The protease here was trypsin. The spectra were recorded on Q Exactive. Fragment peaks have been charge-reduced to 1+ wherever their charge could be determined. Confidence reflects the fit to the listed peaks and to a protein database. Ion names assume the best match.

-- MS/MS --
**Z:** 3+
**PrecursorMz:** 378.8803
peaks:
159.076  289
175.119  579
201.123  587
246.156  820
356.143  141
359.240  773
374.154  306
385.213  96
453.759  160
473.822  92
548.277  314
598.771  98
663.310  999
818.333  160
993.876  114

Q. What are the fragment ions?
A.
175.119,y1
246.156,y2
359.240,y3
453.759,y7 2+
548.277,b4
663.310,b5
201.123,a2

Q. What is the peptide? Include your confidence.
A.
1. DIRYDLLAR (prob. 0.99)

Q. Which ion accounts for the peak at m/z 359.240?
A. At m/z 359.240 the ion is y3, which denotes the last 3 residues (LAR), charge 1+.

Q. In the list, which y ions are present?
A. y1, y2, y3 and y7.

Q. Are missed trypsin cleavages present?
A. The peptide has 1, after R3.

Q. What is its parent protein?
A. 26S proteasome regulatory subunit 7 (rpt-1, Q18787), residues 369 to 377.